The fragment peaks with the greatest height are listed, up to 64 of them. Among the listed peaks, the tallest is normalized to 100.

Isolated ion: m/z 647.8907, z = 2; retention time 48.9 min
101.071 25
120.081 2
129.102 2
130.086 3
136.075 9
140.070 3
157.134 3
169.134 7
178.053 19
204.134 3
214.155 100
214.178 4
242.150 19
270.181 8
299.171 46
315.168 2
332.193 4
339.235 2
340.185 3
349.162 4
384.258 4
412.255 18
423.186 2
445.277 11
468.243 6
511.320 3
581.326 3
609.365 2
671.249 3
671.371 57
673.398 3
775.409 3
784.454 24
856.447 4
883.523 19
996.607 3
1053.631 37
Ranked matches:
  [+57.0215]-AIGLVLPELQGK (70%)
  something else (30%)
Measured neutral mass: 1293.767 Da
Explained peaks:
- 101.071: a1
- 129.102: y1-H2O
- 130.086: y1-NH3
- 204.134: y2
- 214.155: a2
- 242.150: b2
- 270.181: GLV internal
- 299.171: b3
- 315.168: y3-NH3
- 332.193: y3
- 340.185: LPE internal
- 384.258: a4
- 412.255: b4
- 445.277: y4
- 468.243: PELQ internal
- 511.320: b5
- 671.371: y6
- 784.454: y7
- 883.523: y8
- 996.607: y9
- 1053.631: y10

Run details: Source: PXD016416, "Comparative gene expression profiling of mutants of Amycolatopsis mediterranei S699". Sample source (organism): Amycolatopsis mediterranei S699. Experimental condition: material: cells. Peptides were generated by digestion with trypsin. Spectra were acquired on Q Exactive.